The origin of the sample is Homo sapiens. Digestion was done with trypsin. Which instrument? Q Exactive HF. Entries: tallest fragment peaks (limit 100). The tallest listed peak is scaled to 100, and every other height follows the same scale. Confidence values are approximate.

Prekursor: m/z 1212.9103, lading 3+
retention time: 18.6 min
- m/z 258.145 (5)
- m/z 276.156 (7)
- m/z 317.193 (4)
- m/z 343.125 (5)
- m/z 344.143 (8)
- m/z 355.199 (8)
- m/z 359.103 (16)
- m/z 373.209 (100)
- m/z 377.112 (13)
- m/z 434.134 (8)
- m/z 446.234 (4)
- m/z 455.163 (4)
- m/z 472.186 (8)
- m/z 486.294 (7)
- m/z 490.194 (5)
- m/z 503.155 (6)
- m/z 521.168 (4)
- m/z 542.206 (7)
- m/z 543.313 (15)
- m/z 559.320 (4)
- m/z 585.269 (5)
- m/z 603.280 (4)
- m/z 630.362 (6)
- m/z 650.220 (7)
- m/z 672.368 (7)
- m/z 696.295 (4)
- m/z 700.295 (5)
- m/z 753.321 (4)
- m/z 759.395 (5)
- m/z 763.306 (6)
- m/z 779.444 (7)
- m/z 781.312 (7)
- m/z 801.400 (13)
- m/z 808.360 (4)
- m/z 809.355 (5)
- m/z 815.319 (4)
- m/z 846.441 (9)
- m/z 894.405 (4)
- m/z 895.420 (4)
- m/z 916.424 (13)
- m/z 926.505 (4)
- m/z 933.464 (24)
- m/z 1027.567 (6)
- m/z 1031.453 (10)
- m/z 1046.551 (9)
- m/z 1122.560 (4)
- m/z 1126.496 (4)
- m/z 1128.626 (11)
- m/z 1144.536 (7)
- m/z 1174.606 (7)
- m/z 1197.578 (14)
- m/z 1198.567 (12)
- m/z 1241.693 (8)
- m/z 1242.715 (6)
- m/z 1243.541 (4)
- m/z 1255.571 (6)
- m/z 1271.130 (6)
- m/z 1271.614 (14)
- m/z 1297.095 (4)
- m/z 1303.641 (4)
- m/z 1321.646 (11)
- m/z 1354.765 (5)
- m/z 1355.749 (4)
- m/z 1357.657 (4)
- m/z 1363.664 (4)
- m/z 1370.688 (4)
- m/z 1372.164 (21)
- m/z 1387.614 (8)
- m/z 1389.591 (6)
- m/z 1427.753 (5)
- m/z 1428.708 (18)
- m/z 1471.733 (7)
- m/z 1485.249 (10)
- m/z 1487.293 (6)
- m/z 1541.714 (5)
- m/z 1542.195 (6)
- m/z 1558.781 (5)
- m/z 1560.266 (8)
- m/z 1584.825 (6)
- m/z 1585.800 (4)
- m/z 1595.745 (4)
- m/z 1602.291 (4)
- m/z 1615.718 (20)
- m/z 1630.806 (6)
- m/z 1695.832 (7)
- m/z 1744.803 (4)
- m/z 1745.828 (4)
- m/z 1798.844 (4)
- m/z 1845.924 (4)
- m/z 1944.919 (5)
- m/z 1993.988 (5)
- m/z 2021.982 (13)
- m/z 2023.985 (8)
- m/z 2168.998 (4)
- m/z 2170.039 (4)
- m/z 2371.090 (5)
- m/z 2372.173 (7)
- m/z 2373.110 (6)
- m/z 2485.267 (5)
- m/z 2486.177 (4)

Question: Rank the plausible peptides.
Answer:
- C(cam)SEGSFLLTTFPRPVTVEPMDQLDDEEGLPEK (near certain)

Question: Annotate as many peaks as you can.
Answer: y3 at 373.209, y24²⁺ at 1372.164, y14 at 1615.718, y25²⁺ at 1428.708, b3-H2O at 359.103, y5 at 543.313, y21²⁺ at 1197.578, y8 at 916.424, b18 at 2021.982, y7 at 801.400, b3 at 377.112, y23²⁺ at 1321.646, y9 at 1031.453, y26²⁺ at 1485.249, internal-PMDQ at 472.186, y3-H2O at 355.199, b4 at 434.134, y12 at 1387.614, y2 at 276.156, b6-H2O at 650.220, y6 at 672.368, b7 at 781.312, y4 at 486.294, y10 at 1144.536, y29²⁺ at 1630.806, b7-H2O at 763.306, y22²⁺ at 1271.130, b5-H2O at 503.155, y11-NH3 at 1255.571, y2-H2O at 258.145, internal-PMDQL at 585.269, y27²⁺ at 1558.781, internal-PMDQLD at 700.295, y14²⁺ at 808.360, b23²⁺ at 1303.641, a7 at 753.321, b8 at 894.405, b31²⁺ at 1745.828, y24-NH3²⁺ at 1363.664, y28²⁺ at 1602.291, b5 at 521.168